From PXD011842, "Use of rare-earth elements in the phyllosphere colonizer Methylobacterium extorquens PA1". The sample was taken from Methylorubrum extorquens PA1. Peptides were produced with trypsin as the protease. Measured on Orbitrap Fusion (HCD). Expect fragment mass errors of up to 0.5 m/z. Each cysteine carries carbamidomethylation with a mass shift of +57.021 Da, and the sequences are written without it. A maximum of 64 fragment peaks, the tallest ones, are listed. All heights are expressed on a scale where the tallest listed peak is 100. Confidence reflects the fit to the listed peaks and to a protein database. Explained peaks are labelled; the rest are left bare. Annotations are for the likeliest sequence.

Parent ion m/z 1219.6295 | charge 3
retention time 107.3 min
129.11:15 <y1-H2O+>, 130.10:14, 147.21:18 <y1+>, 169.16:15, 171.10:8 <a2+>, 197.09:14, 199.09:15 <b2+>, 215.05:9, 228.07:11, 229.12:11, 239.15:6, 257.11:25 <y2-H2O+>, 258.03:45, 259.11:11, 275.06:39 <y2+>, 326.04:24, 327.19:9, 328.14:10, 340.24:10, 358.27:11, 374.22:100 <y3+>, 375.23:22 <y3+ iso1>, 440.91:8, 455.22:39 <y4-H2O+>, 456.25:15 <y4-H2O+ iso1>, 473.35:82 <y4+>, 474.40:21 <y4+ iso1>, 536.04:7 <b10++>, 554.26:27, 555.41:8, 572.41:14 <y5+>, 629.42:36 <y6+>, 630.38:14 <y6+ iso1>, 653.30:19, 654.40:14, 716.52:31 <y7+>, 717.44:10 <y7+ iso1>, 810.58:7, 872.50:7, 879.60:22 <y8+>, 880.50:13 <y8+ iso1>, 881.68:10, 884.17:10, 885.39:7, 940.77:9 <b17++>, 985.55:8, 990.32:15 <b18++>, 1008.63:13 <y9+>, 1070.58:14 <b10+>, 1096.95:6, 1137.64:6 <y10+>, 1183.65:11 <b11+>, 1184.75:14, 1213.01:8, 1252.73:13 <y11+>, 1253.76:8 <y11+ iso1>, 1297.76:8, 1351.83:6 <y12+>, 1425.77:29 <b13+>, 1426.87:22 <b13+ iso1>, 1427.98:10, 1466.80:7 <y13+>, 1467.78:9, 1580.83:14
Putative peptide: VVLEKDEAGEILEPVEEVVIDVDEEYSGVVVQK (confidence 99%)
Modified residues: none | Calculated monoisotopic mass: 3655.8608 Da | Intensity explained: 64% | Bond coverage: 19 of 32 | Measured neutral mass: 3655.867 Da